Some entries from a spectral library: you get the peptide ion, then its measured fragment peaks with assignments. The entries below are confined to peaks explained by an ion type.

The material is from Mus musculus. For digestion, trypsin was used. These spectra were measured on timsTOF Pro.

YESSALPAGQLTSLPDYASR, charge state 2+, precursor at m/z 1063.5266
380.146	1	b3
496.252	1	y4
538.213	3	b5
623.304	4	a6
633.289	3	b6-H2O
651.298	13	b6
708.331	9	y6
819.385	2	b8
821.410	1	y7
908.451	2	y8
1009.488	2	y9
1475.756	11	y14
1588.829	3	y15
1833.933	3	y18
2126.045	100	precursor
Match confidence: 99%

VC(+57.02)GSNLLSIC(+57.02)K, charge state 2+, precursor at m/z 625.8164
260.108	8	b2
307.145	11	y2
415.227	5	y7-H2O++
489.244	4	y4-H2O
507.261	26	y4
614.272	4	b6-NH3
620.343	44	y5
631.292	6	b6
733.422	3	y6
813.400	11	b8-H2O
830.440	8	y7-NH3
916.505	5	y8-H2O
934.509	13	y8
991.524	100	y9
1151.555	90	y10
1250.622	95	precursor
Match confidence: 99%

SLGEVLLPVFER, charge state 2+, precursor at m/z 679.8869
258.144	4	b3
359.195	6	a4
369.174	4	b4-H2O
380.717	2	y6++
387.186	14	b4
434.202	1	y3-NH3
458.261	6	a5
468.245	8	b5-H2O
486.256	15	b5
571.341	15	a6
581.330	6	b6-H2O
599.340	21	b6
630.321	3	y5-NH3
647.350	100	y5
694.408	6	b7-H2O
712.421	14	b7
760.431	63	y6
873.518	75	y7
972.587	33	y8
1083.624	1	y9-H2O
1158.656	26	y10
Match confidence: 99%